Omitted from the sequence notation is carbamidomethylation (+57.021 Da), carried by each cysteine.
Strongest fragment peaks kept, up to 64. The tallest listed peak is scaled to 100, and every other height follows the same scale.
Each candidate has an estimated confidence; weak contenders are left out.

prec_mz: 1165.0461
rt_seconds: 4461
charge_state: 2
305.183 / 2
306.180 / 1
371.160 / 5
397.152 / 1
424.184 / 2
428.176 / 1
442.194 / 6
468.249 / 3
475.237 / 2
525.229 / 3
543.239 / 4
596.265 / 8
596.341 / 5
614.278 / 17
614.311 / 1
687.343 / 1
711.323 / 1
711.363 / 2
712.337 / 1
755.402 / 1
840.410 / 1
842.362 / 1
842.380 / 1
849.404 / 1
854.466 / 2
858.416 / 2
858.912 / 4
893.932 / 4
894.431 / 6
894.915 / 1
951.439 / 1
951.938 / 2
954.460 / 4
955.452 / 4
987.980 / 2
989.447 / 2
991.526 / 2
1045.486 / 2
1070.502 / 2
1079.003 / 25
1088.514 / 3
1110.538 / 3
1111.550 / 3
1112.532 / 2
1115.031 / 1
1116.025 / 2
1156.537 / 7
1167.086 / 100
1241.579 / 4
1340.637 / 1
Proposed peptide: TAPSADAPMFVMGVNEDKYTGK
Reliability: very strong
Molecular formula: C101H157N25O34S2
Share of listed intensity explained: 49%
Cleavages seen: 15 of 21
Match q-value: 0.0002
Observed mass: 2328.078 Da
Order not fixed by the main ion series: T1-A2, P3-A5, G13-V14, T20-K22
Annotation:
y3: 305.183
int. PSADA: 442.194
y4: 468.249
int. PMFV: 475.237
b6-H2O: 525.229
b6: 543.239
b7-H2O: 596.265
y5: 596.341
b7: 614.278
b8: 711.323
y6: 711.363
y7: 840.410
b9: 842.380
y15-H2O²⁺: 849.404
y15²⁺: 858.416
y15²⁺ iso1: 858.912
y16²⁺: 893.932
y16²⁺ iso1: 894.431
y17²⁺: 951.439
y17²⁺ iso1: 951.938
y8: 954.460
b10: 989.447
b11-H2O: 1070.502
y20²⁺: 1079.003
b11: 1088.514
y10: 1110.538
y10 iso1: 1111.550
precursor-NH3²⁺: 1156.537
y11: 1241.579
y12: 1340.637

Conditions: Material from Adineta vaga was analysed. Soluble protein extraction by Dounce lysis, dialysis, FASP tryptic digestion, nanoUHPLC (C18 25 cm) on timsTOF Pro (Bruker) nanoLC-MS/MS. Conditions of this sample: material: whole animal soluble protein extract. Peptides were produced with trypsin as the protease. Data acquired on timsTOF Pro.